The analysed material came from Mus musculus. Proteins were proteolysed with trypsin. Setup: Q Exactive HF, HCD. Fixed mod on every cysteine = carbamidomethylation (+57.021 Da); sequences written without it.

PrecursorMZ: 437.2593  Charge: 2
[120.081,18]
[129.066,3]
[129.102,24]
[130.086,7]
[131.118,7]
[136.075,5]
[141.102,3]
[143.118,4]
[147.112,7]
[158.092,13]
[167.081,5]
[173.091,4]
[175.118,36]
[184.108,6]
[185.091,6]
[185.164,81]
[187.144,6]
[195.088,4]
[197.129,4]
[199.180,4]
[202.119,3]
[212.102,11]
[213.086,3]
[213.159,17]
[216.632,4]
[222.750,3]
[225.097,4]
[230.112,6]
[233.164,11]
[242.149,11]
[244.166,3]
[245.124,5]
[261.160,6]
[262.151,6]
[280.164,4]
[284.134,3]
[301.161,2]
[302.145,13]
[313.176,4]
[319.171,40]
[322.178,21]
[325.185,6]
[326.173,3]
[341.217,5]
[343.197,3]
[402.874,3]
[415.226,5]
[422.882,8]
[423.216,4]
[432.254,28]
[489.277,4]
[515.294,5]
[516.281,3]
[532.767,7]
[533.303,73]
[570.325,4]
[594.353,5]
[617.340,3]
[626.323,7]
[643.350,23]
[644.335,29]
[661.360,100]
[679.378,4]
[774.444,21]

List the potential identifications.
VLQTLGSR, very high, 99%

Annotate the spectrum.
y1 at 175.118 | y2 at 262.151 | y3 at 319.171 | y4 at 432.254 | y4++ at 216.632 | y5 at 533.303 | y6 at 661.360 | y7 at 774.444 | b2 at 213.159 | b3 at 341.217 | y1-NH3 at 158.092 | y2-NH3 at 245.124 | y3-H2O at 301.161 | y3-NH3 at 302.145 | y4-NH3 at 415.226 | y5-H2O at 515.294 | y5-NH3 at 516.281 | y6-H2O at 643.350 | y6-NH3 at 644.335 | y6-H2O++ at 322.178 | a2 at 185.164 | internal-QT-CO at 202.119 | internal-QT-H2O at 212.102 | internal-QT at 230.112 | internal-LQ at 242.149 | internal-LQT-H2O at 325.185 | internal-LQT at 343.197

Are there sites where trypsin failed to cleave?
Missed sites: 0.

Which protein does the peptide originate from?
TELO2-interacting protein 1 homolog (Tti1, Q91V83), residues 927 to 934.

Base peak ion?
The peak at m/z 661.360 is the ion y6, which here means the last 6 residues (QTLGSR), charge 1+.